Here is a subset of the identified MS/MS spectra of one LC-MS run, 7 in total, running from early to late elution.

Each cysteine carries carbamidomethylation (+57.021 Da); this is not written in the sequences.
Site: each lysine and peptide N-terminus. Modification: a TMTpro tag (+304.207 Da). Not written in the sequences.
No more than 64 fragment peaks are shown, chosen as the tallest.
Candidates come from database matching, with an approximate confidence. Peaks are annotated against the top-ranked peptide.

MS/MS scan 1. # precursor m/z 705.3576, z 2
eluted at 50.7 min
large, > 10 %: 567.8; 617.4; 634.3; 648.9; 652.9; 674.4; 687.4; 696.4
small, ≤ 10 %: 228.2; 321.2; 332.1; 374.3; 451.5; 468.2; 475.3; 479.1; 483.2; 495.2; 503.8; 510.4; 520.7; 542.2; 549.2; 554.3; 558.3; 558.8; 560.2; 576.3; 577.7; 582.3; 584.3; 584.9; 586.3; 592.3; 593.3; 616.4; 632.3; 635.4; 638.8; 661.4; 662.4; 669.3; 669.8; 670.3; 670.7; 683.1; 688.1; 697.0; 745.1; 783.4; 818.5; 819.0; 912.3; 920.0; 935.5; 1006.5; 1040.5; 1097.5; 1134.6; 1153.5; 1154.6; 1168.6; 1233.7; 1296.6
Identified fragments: {"y_7": 661.4, "b_3 +SEI": 634.3, "b_6 +DGE": 935.5, "b_7 +A": 1006.5, "b_8 +Q": 1134.6, "b_9 +V": 1233.7, "y_6-H2O": 586.3, "b_3-H2O": 616.4, "parent-H2O²⁺": 696.4, "b_3+i": 635.4}
Putative peptide: SEIDGEAQVAS
Match probability: 90%
Error: +0.0 ppm
Intensity explained: 15%
From protein: Ribokinase (rbsK, A0A291Q6A7)
Residues: 293-303
Measured neutral mass: 1408.701 Da

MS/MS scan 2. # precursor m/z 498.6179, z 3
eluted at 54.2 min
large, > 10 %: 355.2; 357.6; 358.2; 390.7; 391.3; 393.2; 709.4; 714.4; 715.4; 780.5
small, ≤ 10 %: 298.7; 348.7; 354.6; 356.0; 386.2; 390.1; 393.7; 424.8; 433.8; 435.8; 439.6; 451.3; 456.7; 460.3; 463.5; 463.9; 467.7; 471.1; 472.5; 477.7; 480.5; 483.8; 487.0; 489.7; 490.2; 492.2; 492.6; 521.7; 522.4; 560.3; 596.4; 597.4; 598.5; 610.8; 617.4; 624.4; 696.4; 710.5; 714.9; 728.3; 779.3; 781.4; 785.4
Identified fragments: {"y_8": 714.4, "y_8²⁺": 357.6, "y_9 +A": 785.4, "y_9²⁺": 393.2, "b_2 +YQ": 596.4, "b_3 +I": 709.4, "b_3²⁺": 355.2, "b_4 +A": 780.5, "b_4²⁺": 390.7, "b_2+i": 597.4, "b_3+i": 710.5, "b_4+i": 781.4}
Putative peptide: YQIAPGGSAAVR
Match probability: 90%
Error: -0.3 ppm
Intensity explained: 72%
From protein: Uncharacterized protein (KY5_0722c, A0A291Q1W8)
Residues: 155-166
Measured neutral mass: 1492.832 Da

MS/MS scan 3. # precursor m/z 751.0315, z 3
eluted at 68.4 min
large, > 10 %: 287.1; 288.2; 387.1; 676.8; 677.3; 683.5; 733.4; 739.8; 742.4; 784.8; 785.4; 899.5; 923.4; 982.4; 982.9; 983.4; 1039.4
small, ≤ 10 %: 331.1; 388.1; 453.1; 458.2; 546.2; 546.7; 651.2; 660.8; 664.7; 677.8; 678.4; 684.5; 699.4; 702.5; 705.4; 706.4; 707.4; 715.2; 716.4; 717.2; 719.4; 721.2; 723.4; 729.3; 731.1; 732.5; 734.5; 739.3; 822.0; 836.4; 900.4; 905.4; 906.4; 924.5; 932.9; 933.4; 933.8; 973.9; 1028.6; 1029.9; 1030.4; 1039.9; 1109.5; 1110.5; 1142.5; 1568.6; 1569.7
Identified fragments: {"y_2 +LR": 288.2, "y_3 +V": 387.1, "y_4 +A": 458.2, "y_6 +PQ": 683.5, "y_8 +DT": 899.5, "y_9 +E": 1028.6, "y_10 +N": 1142.5, "y_11²⁺ +W": 664.7, "b_5": 836.4, "b_6 +S": 923.4, "b_7 +W": 1109.5, "b_9²⁺ +NE": 676.8, "b_11 +DT": 1568.6, "b_11²⁺": 784.8, "b_14²⁺ +PQA": 933.4, "b_15²⁺ +V": 982.9, "b_16²⁺ +L": 1039.4, "y_12-H2O²⁺": 699.4, "b_6-H2O": 905.4, "y_3+i": 388.1, "y_6+i": 684.5, "y_8+i": 900.4, "b_6-H2O+i": 906.4, "b_7+i": 1110.5, "b_11+i": 1569.7}
Putative peptide: SEDEASWNEDTPQAVLR
Match probability: 99%
Error: +0.1 ppm
Intensity explained: 48%
From protein: Uncharacterized protein (KY5_3641c, A0A291QAE1)
Residues: 186-202
Measured neutral mass: 2250.073 Da

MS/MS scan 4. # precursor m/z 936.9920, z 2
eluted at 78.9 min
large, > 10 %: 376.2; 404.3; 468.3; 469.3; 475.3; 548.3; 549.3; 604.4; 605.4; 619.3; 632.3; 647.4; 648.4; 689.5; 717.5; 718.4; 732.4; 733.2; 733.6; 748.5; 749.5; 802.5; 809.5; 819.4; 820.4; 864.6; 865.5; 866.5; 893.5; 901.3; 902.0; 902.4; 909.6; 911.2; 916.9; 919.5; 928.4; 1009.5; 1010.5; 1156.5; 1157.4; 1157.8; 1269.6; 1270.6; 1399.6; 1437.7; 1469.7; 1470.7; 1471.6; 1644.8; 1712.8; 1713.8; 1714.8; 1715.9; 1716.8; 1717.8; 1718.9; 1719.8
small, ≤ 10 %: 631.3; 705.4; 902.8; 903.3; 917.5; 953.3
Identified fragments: {"y_8": 865.5, "y_10 +GS": 1009.5, "y_11 +F": 1156.5, "y_12 +L": 1269.6, "y_14 +AE": 1469.7, "b_1 +V": 404.3, "b_2 +A": 475.3, "b_3 +E": 604.4, "b_4 +L": 717.5, "b_5 +F": 864.6, "y_4-H2O": 548.3, "y_4-NH3": 549.3, "a_1": 376.2, "a_4": 689.5, "a_6": 893.5}
Putative peptide: VAELFGSGGQGEVYR
Match probability: 90%
Error: -0.4 ppm
Intensity explained: 20%
From protein: Kinase protein (KY5_6289, A0A291QIF5)
Residues: 22-36
Measured neutral mass: 1871.969 Da

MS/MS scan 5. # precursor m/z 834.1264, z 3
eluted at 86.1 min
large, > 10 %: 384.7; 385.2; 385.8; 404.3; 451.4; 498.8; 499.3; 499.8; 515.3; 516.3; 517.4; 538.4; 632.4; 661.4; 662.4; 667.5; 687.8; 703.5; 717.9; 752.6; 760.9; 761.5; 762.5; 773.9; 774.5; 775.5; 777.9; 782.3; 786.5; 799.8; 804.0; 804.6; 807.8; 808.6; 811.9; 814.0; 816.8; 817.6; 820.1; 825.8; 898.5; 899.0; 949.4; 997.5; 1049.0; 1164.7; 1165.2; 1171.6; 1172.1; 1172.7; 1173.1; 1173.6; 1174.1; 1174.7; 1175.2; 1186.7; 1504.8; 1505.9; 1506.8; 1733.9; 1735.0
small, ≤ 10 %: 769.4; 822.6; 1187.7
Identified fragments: {"y_4": 515.3, "y_6²⁺ +PR": 384.7, "y_8²⁺ +VE": 498.8, "y_10³⁺ +VD": 404.3, "b_4": 661.4, "b_5 +L": 774.5, "b_12": 1504.8, "b_9-H2O": 1173.6, "b_5+i": 775.5}
Putative peptide: TGVVLGTVCVVDVEPRPWGR
Match probability: 90%
Error: -0.8 ppm
Intensity explained: 17%
From protein: GAF domain-containing protein (KY5_7164, A0A291QKT3)
Residues: 133-152
Measured neutral mass: 2499.357 Da

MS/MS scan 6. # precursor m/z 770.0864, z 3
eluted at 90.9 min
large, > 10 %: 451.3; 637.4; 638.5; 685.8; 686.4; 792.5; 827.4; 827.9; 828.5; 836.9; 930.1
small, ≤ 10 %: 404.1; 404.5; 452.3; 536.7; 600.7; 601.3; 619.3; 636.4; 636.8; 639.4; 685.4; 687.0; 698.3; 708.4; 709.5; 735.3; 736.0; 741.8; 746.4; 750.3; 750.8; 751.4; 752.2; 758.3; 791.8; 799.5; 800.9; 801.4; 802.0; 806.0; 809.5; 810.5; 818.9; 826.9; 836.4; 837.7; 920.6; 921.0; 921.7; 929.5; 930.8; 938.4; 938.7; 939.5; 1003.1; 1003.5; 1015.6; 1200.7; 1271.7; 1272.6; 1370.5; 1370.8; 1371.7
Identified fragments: {"y_1 +K": 451.3, "y_2 +W": 637.4, "y_3 +A": 708.4, "y_4 +T": 809.5, "y_5 +E": 938.4, "b_9²⁺": 600.7, "b_10 +A": 1271.7, "b_10²⁺": 636.4, "b_11²⁺ +V": 685.8, "b_12²⁺ +E": 750.3, "b_13²⁺ +T": 800.9, "b_14²⁺ +A": 836.4, "y_4-NH3": 792.5, "b_14-H2O²⁺": 827.4, "y_1+i": 452.3, "y_2+i": 638.5, "y_3+i": 709.5, "y_4+i": 810.5}
Putative peptide: VFFTTGGGEAVETAWK
Match probability: 99%
Error: -1.0 ppm
Intensity explained: 48%
Measured neutral mass: 2307.237 Da

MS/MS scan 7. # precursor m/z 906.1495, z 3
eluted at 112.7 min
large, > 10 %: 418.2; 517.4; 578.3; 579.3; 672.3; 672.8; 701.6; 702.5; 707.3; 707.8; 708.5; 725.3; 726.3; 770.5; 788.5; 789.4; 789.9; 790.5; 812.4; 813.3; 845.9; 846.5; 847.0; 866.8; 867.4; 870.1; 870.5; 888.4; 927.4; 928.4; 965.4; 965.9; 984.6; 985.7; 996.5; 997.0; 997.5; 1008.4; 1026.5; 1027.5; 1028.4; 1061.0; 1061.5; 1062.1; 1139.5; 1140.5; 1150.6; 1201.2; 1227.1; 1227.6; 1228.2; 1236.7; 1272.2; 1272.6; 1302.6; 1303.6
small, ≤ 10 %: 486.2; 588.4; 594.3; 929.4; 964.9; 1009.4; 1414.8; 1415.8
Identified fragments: {"y_4": 418.2, "y_5 +C": 578.3, "y_6 +F": 725.3, "y_7 +S": 812.4, "y_8 +D": 927.4, "y_9 +V": 1026.5, "y_10 +L": 1139.5, "y_11 +Y": 1302.6, "y_15²⁺": 867.4, "y_17²⁺ +PV": 965.4, "b_2 +IV": 517.4, "b_3 +A": 588.4, "b_4 +I": 701.6, "b_5 +S": 788.5, "b_7 +PV": 984.6, "b_11": 1414.8, "b_11²⁺": 707.8, "b_12²⁺ +Y": 789.9, "b_13²⁺ +L": 846.5, "b_16²⁺ +VDS": 997.0, "y_6-H2O": 707.3, "b_5-H2O": 770.5, "y_21²⁺ or b_18²⁺": 1150.6, "y_5+i": 579.3, "b_4+i": 702.5, "y_6+i": 726.3, "y_7+i": 813.3, "y_8+i": 928.4, "b_7+i": 985.7, "y_9+i": 1027.5, "y_11+i": 1303.6, "b_11+i": 1415.8}
Putative peptide: IVAISPVPDFAYLVDSFCTAAR
Match probability: 99%
Error: +0.0 ppm
Intensity explained: 56%
From protein: Hydrolase, putative (KY5_6748, A0A291QJT2)
Residues: 155-176
Measured neutral mass: 2715.427 Da

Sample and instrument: Organism of origin: Streptomyces formicae. Recorded for this sample: material: whole-cell biomass; medium: SFM agar; time: 5 days growth. The proteins had been digested by trypsin. For these measurements the instrument was Orbitrap Eclipse and fragmentation was done by CID. Expect fragment mass errors of up to 0.5 m/z.